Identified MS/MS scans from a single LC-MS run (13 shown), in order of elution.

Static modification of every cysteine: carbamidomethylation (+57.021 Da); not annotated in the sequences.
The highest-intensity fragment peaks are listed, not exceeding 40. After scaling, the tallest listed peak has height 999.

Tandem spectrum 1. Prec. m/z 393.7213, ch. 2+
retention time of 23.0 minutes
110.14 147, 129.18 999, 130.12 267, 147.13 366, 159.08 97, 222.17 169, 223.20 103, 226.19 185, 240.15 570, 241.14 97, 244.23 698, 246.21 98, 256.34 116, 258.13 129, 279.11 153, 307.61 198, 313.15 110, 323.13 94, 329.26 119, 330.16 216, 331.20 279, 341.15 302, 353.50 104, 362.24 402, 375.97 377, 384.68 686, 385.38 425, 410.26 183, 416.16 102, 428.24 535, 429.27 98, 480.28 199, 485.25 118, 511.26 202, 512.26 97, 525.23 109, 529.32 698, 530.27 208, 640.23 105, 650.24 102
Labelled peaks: {"147.13": "y1 +K", "244.23": "y2 +P", "428.24": "y4 +PS", "529.32": "y5 +T", "329.26": "y6++ +K", "258.13": "b2 +EK", "129.18": "y1-H2O", "226.19": "y2-H2O", "410.26": "y4-H2O", "511.26": "y5-H2O", "240.15": "b2-H2O", "341.15": "b3-H2O", "525.23": "b5-H2O", "331.20": "y3 or a3", "384.68": "precursor-H2O++", "429.27": "y4 isotope", "530.27": "y5 isotope"}
Candidate: EKTPSPK
Confidence: 99%
Mods: none | Molecular formula: C34H59N9O12 | Stretches of unproven order: P4-S5

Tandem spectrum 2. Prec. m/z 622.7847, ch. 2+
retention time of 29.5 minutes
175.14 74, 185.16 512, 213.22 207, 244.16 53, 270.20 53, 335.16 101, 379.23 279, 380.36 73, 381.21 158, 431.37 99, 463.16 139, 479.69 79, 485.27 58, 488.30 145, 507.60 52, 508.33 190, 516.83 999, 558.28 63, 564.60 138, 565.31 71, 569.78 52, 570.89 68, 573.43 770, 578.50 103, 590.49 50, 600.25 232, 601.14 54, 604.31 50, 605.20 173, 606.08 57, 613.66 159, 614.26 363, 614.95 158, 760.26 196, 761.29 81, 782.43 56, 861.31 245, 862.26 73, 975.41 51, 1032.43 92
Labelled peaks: {"175.14": "y1 +R", "335.16": "y2 +C", "463.16": "y3 +Q", "600.25": "y4 +H", "760.26": "y5 +C", "861.31": "y6 +T", "431.37": "y6++", "975.41": "y7 +N", "488.30": "y7++", "1032.43": "y8 +G", "516.83": "y8++", "573.43": "y9++ +L", "213.22": "b2 +VL", "270.20": "b3 +G", "485.27": "b5 +NT", "782.43": "b7 +CH", "185.16": "a2", "614.26": "precursor-H2O++", "601.14": "y4 isotope", "761.29": "y5 isotope", "862.26": "y6 isotope"}
Candidate: VLGNTCHQCR
Confidence: 99%
Mods: only the fixed ones | Molecular formula: C48H81N19O16S2 | Stretches of unproven order: none

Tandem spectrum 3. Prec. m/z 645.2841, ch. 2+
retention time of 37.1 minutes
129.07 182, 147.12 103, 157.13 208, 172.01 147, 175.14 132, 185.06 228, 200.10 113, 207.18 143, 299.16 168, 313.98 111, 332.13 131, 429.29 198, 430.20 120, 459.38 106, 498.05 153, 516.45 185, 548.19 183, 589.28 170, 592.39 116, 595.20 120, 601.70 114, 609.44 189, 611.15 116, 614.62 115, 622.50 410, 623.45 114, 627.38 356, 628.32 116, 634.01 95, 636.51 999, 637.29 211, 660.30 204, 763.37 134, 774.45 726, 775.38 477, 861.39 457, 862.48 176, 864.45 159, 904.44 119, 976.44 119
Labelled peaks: {"175.14": "y1 +R", "548.19": "y5", "774.45": "y7 +PE", "861.39": "y8 +S", "976.44": "y9 +D", "185.06": "b2 +PS", "313.98": "b3 +E", "429.29": "b4 +D", "516.45": "b5 +S", "660.30": "y6-NH3", "498.05": "b5-H2O", "595.20": "b6-H2O", "157.13": "a2 or y1-H2O", "636.51": "precursor-H2O++", "862.48": "y8 isotope"}
Candidate: PSEDSPENATSR
Confidence: 90%
Mods: none | Molecular formula: C50H80N16O24 | Stretches of unproven order: P1-S2, P6-E7, N8-S11

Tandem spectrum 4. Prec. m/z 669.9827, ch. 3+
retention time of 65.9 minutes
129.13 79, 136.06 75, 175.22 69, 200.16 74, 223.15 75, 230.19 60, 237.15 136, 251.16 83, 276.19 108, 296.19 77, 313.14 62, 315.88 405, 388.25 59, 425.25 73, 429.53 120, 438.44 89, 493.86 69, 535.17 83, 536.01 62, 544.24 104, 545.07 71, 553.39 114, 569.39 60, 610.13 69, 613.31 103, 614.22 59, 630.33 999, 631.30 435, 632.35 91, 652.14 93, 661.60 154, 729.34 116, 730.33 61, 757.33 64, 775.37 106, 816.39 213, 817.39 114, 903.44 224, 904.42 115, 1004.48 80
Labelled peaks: {"175.22": "y1 +R", "276.19": "y2 +T", "630.33": "y5 +PQE", "315.88": "y5++", "729.34": "y6 +V", "816.39": "y7 +S", "903.44": "y8 +S", "200.16": "b2 +QA", "313.14": "b3 +L", "775.37": "b7", "553.39": "b10++ +TQT", "613.31": "y5-NH3", "296.19": "b3-NH3", "425.25": "b4-NH3", "757.33": "b7-H2O", "544.24": "b10-H2O++", "631.30": "y5 isotope", "730.33": "y6 isotope", "817.39": "y7 isotope", "904.42": "y8 isotope"}
Candidate: QALEEGM[Oxidation]TQTSSVPQETR
Confidence: 99%
Mods: oxidation on M7 | Molecular formula: C80H134N24O34S | Stretches of unproven order: Q1-A2, E4-M7, T8-T10, P14-E16

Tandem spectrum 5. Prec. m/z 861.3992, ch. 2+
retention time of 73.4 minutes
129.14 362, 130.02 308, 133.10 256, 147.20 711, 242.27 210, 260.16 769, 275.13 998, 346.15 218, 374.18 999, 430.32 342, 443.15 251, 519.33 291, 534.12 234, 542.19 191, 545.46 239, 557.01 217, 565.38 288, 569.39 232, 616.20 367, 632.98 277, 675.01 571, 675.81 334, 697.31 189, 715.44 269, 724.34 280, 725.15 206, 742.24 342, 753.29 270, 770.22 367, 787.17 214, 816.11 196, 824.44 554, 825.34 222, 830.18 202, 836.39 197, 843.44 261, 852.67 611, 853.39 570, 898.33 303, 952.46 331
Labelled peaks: {"147.20": "y1 +K", "260.16": "y2 +L", "430.32": "y4 +GI", "824.44": "y7 +ACY", "952.46": "y8 +Q", "545.46": "y9++ +H", "675.01": "y11++ +CV", "724.34": "y12++ +V", "275.13": "b2 +CN", "374.18": "b3 +V", "534.12": "b4 +C", "632.98": "b5 +V", "770.22": "b6 +H", "898.33": "b7 +Q", "565.38": "b9++ +AC", "129.14": "y1-H2O", "242.27": "y2-H2O", "616.20": "b5-NH3", "133.10": "a1", "346.15": "a3", "742.24": "a6", "753.29": "y6 or b6-NH3", "852.67": "precursor-H2O++", "825.34": "y7 isotope"}
Candidate: CNVCVHQACYGILK
Confidence: 99%
Mods: only the fixed ones | Molecular formula: C72H116N22O21S3 | Stretches of unproven order: C1-N2, A8-C9, G11-I12

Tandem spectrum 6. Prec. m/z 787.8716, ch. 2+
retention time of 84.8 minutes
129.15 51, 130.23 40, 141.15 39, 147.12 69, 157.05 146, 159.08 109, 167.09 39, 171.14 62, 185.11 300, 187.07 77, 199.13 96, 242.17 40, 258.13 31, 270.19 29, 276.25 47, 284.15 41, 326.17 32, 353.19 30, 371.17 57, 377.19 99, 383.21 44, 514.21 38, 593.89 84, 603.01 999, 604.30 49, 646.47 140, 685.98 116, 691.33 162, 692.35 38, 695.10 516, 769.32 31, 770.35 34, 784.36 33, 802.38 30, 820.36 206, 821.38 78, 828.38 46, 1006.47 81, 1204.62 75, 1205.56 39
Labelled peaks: {"147.12": "y1 +K", "276.25": "y2 +E", "377.19": "y3 +T", "604.30": "y5 +NI", "691.33": "y6 +S", "820.36": "y7 +E", "1006.47": "y8 +W", "1204.62": "y10 +PT", "603.01": "y10++", "646.47": "y11++ +S", "695.10": "y12++ +P", "187.07": "b2 +GE", "284.15": "b3 +P", "371.17": "b4 +S", "129.15": "y1-H2O", "258.13": "y2-H2O", "802.38": "y7-H2O", "593.89": "y10-H2O++", "685.98": "y12-H2O++", "353.19": "b4-H2O", "692.35": "y6 isotope", "821.38": "y7 isotope", "1205.56": "y10 isotope"}
Candidate: GEPSPTWESNITEK
Confidence: 99%
Mods: none | Molecular formula: C68H103N17O26 | Stretches of unproven order: G1-E2, P5-T6, N10-I11

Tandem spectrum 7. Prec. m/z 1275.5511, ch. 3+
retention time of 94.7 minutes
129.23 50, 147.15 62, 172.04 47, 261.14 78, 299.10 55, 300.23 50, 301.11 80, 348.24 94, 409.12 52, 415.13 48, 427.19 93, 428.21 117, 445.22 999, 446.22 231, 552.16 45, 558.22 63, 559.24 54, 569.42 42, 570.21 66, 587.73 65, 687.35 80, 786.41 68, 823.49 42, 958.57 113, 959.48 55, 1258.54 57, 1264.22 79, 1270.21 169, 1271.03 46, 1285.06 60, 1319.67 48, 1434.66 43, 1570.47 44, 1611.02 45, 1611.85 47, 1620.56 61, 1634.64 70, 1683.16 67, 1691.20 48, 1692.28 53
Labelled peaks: {"147.15": "y1 +K", "261.14": "y2 +N", "348.24": "y3 +S", "445.22": "y4 +P", "558.22": "y5 +I", "687.35": "y6 +E", "786.41": "y7 +V", "958.57": "y9 +GD", "1319.67": "y24++", "172.04": "b2 +NG", "301.11": "b3 +E", "415.13": "b4 +N", "1258.54": "b13", "1634.64": "b31++", "1691.20": "b32++ +I", "427.19": "y4-H2O", "428.21": "y4-NH3", "570.21": "b6-NH3", "446.22": "y4 isotope", "959.48": "y9 isotope"}
Candidate: NGENTANGEENGAHTIANNHTDMMEVDGDVEIPSNK
Confidence: 90%
Mods: none | Molecular formula: C152H238N48O64S2 | Stretches of unproven order: N1-G2, T5-G12, H14-D27, G28-D29

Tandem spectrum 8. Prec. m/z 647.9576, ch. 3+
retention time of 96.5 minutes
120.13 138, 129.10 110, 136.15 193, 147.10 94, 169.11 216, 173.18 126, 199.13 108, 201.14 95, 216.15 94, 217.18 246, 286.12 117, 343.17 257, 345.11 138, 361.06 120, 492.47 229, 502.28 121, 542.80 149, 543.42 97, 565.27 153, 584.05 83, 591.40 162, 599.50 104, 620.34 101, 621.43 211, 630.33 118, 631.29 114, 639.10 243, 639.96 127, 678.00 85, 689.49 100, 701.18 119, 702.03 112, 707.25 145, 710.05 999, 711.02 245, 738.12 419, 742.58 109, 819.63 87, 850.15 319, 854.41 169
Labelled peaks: {"620.34": "y5", "707.25": "y6 +S", "854.41": "y7 +F", "710.05": "y13++", "217.18": "b2 +[Acetyl]-SS", "361.06": "b4 +SG", "621.43": "b6 +YP", "502.28": "y4-NH3", "199.13": "b2-H2O", "286.12": "b3-H2O", "343.17": "b4-H2O", "120.13": "immonium F", "136.15": "immonium Y"}
Candidate: [Acetyl]-SSSGYPPNQGAFSTEQSR
Confidence: 90%
Mods: acetylation on the N-terminus | Molecular formula: C81H120N24O32 | Stretches of unproven order: S1-S2, S3-G4, P7-A11, T14-R18

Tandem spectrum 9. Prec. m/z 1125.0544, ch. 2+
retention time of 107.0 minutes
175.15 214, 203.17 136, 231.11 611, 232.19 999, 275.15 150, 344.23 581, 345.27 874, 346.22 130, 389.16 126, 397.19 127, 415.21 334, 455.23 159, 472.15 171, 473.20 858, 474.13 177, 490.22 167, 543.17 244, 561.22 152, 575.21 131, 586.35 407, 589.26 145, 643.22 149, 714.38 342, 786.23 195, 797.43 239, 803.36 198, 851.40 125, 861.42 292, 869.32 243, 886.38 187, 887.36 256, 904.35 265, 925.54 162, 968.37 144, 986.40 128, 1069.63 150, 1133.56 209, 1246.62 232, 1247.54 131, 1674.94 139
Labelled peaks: {"175.15": "y1 +R", "232.19": "y2 +G", "345.27": "y3 +L", "473.20": "y4 +Q", "586.35": "y5 +L", "714.38": "y6 +Q", "861.42": "y7 +M[Oxidation]", "1133.56": "y10 +GSQ", "1246.62": "y11 +I", "1674.94": "y15", "231.11": "b2 +TE", "344.23": "b3 +L", "415.21": "b4 +A", "575.21": "b5 +C", "803.36": "b7 +NN", "904.35": "b8 +T", "455.23": "y4-H2O", "397.19": "b4-H2O", "786.23": "b7-NH3", "886.38": "b8-H2O", "887.36": "b8-NH3", "986.40": "b9-NH3", "203.17": "a2", "474.13": "y4 isotope", "1247.54": "y11 isotope"}
Candidate: TELACNNTVIGSQM[Oxidation]QLQLGR
Confidence: 99%
Mods: oxidation on M14 | Molecular formula: C91H157N29O33S2 | Stretches of unproven order: T1-E2, G11-Q13

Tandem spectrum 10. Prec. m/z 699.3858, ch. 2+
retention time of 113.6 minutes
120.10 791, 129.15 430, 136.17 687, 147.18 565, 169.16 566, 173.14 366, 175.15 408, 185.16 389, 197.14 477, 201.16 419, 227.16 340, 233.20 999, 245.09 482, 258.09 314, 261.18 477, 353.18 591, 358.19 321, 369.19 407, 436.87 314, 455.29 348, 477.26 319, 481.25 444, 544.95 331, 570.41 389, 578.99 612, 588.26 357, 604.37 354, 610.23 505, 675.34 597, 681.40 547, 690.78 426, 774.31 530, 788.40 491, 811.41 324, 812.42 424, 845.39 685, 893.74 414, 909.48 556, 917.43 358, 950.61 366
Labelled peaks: {"147.18": "y1 +K", "604.37": "y5", "675.34": "y6 +A", "788.40": "y7 +L", "917.43": "y8 +E", "353.18": "b3 +[Gln->pyro-Glu]-QLQ", "481.25": "b4 +Q", "610.23": "b5 +E", "909.48": "b8 +LAD", "197.14": "a2", "690.78": "precursor-H2O++"}
Candidate: [Gln->pyro-Glu]-QLQQELADTLKK
Confidence: 99%
Mods: cyclisation to pyroglutamate on the N-terminus | Molecular formula: C61H104N16O21 | Stretches of unproven order: Q1-Q3, T9-K11

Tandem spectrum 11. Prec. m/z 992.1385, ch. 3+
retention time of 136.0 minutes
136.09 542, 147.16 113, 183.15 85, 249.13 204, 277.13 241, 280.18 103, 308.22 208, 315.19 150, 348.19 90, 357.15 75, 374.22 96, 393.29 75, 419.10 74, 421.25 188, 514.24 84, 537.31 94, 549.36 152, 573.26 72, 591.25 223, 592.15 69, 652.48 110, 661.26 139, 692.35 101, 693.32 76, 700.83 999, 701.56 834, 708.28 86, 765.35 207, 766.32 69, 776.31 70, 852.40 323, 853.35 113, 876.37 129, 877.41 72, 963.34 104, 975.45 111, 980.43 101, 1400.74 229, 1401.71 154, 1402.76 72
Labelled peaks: {"147.16": "y1 +K", "374.22": "y3 +NL", "537.31": "y4 +Y", "708.28": "y6 +GN", "765.35": "y7 +G", "852.40": "y8 +S", "980.43": "y9 +Q", "652.48": "y12++ +PII", "1400.74": "y13 +P", "700.83": "y13++", "277.13": "b2 +YL", "348.19": "b3 +A", "591.25": "b6 +GAD", "876.37": "b9 +PST", "975.45": "b10 +V", "357.15": "y3-NH3", "963.34": "y9-NH3", "573.26": "b6-H2O", "249.13": "a2", "692.35": "y13-NH3++ or y13-H2O++", "136.09": "immonium Y", "592.15": "b6 isotope", "766.32": "y7 isotope", "853.35": "y8 isotope", "877.41": "b9 isotope", "1401.71": "y13 isotope"}
Candidate: YLAGADPSTVEM[Oxidation]CYPPIIQSGGNYNLK
Confidence: 99%
Mods: oxidation on M12 | Molecular formula: C131H200N32O43S2 | Stretches of unproven order: Y1-L2, G4-D6, P7-T9, E11-Y14, P16-I18, G22-N23, N25-L26

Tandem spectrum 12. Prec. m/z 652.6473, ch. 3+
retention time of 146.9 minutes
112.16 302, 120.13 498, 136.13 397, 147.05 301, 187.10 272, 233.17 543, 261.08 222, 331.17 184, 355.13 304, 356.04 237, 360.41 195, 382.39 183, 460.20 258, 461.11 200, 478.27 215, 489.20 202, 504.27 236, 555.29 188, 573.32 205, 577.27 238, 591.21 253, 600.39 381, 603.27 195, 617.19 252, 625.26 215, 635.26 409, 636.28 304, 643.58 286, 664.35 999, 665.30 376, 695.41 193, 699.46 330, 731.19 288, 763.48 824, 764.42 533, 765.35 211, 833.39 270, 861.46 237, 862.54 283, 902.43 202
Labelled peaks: {"147.05": "y1 +K", "577.27": "y5", "664.35": "y6 +S", "763.48": "y7 +V", "382.39": "y7++", "862.54": "y8 +V", "331.17": "b4", "478.27": "b5 +F", "591.21": "b6 +I", "460.20": "b5-H2O", "489.20": "y9++ or y4-NH3", "573.32": "b6-H2O or y11-H2O++", "120.13": "immonium F", "665.30": "y6 isotope"}
Candidate: DGGTFISDADDVVSAM[Oxidation]IVK
Confidence: 99%
Mods: oxidation on M16 | Molecular formula: C83H134N20O32S | Stretches of unproven order: D1-T4, S7-D11, A15-V18

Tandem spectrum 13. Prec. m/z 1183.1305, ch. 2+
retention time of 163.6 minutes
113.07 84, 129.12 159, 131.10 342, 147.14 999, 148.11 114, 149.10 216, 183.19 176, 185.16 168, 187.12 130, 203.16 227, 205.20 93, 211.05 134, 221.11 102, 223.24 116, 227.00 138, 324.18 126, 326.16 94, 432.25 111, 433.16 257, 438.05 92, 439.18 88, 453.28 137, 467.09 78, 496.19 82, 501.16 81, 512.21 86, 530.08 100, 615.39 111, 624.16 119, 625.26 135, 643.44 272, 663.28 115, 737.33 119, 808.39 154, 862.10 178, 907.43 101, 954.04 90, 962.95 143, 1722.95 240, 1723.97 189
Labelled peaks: {"147.14": "y1 +K", "496.19": "y4 +SYV", "624.16": "y5 +Q", "737.33": "y6 +I", "808.39": "y7 +A", "907.43": "y8 +V", "1722.95": "y15", "862.10": "y15++", "433.16": "b4", "530.08": "b5 +P", "643.44": "b6 +L", "129.12": "y1-H2O", "512.21": "b5-H2O", "625.26": "b6-H2O", "615.39": "a6"}
Candidate: TSEDPLPLLEVYTVAIQSYVK
Confidence: 90%
Mods: none | Molecular formula: C109H173N23O35 | Stretches of unproven order: T1-D4, P7-T13, S18-V20

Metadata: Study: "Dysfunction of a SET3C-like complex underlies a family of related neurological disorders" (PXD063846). Derived from Mus musculus. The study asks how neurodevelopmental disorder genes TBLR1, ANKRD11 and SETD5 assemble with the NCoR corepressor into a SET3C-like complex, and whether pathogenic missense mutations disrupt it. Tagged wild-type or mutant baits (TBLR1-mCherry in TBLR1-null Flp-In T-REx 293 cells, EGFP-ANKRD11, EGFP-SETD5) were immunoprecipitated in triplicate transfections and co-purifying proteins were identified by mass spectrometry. The sample was digested using trypsin. Spectra were acquired by HCD fragmentation. Fragment tolerance: 0.5 m/z.